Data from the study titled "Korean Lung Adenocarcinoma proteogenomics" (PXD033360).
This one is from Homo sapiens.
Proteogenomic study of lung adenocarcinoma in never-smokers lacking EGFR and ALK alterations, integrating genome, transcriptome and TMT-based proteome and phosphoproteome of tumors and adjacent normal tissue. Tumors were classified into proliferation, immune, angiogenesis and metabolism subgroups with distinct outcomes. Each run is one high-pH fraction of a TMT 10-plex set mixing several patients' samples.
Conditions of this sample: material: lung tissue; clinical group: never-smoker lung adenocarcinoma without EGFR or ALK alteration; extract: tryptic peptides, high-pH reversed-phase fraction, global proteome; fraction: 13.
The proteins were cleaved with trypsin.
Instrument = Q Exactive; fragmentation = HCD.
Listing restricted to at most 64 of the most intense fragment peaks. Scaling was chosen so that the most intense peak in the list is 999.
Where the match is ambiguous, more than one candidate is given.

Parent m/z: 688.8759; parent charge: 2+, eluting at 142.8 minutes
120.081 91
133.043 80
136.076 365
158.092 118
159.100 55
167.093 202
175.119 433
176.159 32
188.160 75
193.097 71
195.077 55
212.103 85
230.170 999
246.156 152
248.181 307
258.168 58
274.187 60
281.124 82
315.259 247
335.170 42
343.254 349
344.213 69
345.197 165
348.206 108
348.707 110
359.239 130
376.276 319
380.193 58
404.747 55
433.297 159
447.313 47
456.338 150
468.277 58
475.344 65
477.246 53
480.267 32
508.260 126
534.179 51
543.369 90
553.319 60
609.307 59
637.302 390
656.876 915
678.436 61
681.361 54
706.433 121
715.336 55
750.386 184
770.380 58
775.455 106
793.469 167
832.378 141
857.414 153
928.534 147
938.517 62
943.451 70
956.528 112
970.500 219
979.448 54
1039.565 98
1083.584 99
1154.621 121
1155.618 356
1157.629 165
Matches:
1. [TMT6plex]-LISYSYM[Oxidation]VR | very high
Modifications: a TMT 6/10/11-plex tag on the N-terminus and oxidation on M7; Calculated mass: 1375.7373 Da; Error: -0.0 ppm; Intensity explained: 51%; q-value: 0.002; Source protein: Epoxide hydrolase 1 (EPHX1, P07099); Position in protein: 420-428; Precursor neutral mass: 1375.737 Da; Order taken from the database: none
Explained peaks: 136.08 = imm. Y; 158.09 = y1-NH3; 175.12 = y1; 230.17 = tag ion; 274.19 = y2; 315.26 = a1; 343.25 = b1; 456.34 = b2; 543.37 = b3; 656.88 = p-CH4SO 2+; 678.44 = a4; 706.43 = b4; 770.38 = y6-CH4SO; 775.46 = b5-H2O; 793.47 = b5; 857.41 = y7-CH4SO; 928.53 = a6; 938.52 = b6-H2O; 956.53 = b6; 970.50 = y8-CH4SO; 1039.57 = b7-CH4SO